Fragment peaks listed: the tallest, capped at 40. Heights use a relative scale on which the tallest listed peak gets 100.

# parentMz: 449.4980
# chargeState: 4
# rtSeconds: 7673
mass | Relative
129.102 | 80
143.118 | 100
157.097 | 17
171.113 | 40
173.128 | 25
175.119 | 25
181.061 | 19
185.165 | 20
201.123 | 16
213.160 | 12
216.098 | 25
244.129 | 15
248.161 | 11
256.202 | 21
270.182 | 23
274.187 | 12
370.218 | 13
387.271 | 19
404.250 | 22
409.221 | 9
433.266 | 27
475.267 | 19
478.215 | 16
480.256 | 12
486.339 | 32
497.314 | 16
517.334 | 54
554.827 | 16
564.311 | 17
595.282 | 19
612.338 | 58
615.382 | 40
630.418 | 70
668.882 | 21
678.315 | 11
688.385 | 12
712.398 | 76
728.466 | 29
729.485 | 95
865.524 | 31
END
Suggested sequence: SQGVSIDDKHIEVIVR [0.99]
Formula: C77H131N23O26; Theoretical neutral mass: 1793.9636 Da; Precursor mass error: -0.4 ppm; Bond coverage: 13 of 15; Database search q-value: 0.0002; Precursor neutral mass: 1793.963 Da; Stretches of unproven order: S1-Q2, G3-V4
Fragment assignments: 175.119 -> y1; 216.098 -> b2; 244.129 -> internal GVS; 274.187 -> y2; 370.218 -> y9^3; 387.271 -> y3; 433.266 -> y7^2; 475.267 -> y12^3; 486.339 -> y4; 497.314 -> y8^2; 554.827 -> y9^2; 612.338 -> y10^2; 615.382 -> y5; 668.882 -> y11^2; 712.398 -> y12^2; 728.466 -> y6; 865.524 -> y7
Probable second peptide in the scan: GIVLIGVTK, 2+, precursor 450.30. Ions: 171.113 -> b2; 248.161 -> y2; 270.182 -> b3; 404.250 -> y4; 517.334 -> y5; 630.418 -> y6; 729.485 -> y7

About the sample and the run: Cleaved with trypsin. Tandem mass spectra were obtained on Q Exactive by means of HCD fragmentation.